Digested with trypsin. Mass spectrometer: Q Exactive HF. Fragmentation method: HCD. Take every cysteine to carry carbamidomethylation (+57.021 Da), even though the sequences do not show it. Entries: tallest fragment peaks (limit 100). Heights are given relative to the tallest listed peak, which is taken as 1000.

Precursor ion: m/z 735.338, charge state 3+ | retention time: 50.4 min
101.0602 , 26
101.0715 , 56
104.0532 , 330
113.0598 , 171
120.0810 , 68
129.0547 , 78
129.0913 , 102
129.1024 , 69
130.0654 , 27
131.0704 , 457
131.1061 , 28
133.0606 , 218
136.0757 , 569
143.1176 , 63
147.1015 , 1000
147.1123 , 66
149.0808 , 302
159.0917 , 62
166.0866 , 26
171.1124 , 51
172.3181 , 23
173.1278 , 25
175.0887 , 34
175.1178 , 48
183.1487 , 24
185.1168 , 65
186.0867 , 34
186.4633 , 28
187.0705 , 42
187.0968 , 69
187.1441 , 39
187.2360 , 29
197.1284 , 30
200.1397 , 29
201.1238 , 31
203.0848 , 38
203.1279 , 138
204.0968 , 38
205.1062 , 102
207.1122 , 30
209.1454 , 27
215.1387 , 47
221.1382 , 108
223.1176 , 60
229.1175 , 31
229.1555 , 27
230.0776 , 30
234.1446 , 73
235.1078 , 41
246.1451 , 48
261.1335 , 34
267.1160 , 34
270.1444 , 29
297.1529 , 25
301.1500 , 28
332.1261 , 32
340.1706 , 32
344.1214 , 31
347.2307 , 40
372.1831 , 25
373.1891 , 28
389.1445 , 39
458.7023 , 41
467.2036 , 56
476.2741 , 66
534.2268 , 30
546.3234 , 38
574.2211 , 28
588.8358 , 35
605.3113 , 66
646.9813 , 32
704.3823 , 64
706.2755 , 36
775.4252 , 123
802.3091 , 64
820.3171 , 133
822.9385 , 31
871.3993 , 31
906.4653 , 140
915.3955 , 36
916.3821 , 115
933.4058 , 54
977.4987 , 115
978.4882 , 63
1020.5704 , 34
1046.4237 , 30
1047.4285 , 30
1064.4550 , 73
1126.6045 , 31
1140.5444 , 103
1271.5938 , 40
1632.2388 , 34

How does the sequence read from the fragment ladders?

Precursor m/z 735.338 at 3+ works out to 2202.992 Da neutral mass.

y series, read from the C-terminus, starting from water plus a proton (19.018):
y1 147.1123: +128.0945 = K
y2 234.1446: +87.0323 = S
y3 347.2307: +113.0861 = L/I
y4 476.2741: +129.0434 = E
y5 605.3113: +129.0372 = E
y6 704.3823: +99.0710 = V
y7 775.4252: +71.0429 = A
y8 906.4653: +131.0401 = M
y9 977.4987: +71.0334 = A
y10 1140.5444: +163.0457 = Y
y11 1271.5938: +131.0494 = M
Taking the last y ion from MH+ leaves 932.41 = an open gap

From a start of one proton (1.007), the b ions read from the N-terminal end:
b(n) 534.2268: +533.2195 = an open gap
b(n) 706.2755: +172.0487 = possibly D + G
b(n) 820.3171: +114.0416 = N
b(n) 933.4058: +113.0887 = L/I
b(n) 1064.4550: +131.0492 = M

These steps get as far as [533.2195][172.0487]NLMYAMAVEELSK, leaving the gaps open. L stands for leucine or isoleucine, which have the same mass.

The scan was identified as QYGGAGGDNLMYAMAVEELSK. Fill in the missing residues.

533.2195 = QYGGAG (calculated 533.223)
172.0487 = GD (calculated 172.048)
The peptide's calculated mass is 2202.993 Da.

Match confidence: 99%
Explained peaks: 147.1123: y1, 234.1446: y2, 347.2307: y3, 476.2741: y4, 605.3113: y5, 704.3823: y6, 775.4252: y7, 906.4653: y8, 977.4987: y9, 1140.5444: y10, 1271.5938: y11, 534.2268: b6, 706.2755: b8, 820.3171: b9, 933.4058: b10, 1064.4550: b11, 129.1024: y1-H2O, 332.1261: b3-NH3, 389.1445: b4-NH3, 574.2211: b7-NH3, 802.3091: b9-H2O, 915.3955: b10-H2O, 916.3821: b10-NH3, 1046.4237: b11-H2O, 1047.4285: b11-NH3, 101.0715: a1, 186.0867: internal GGA, 230.0776: internal GGD, 344.1214: internal GGDN, 373.1891: internal AMAV, 104.0532: imm(M), 136.0757: imm(Y)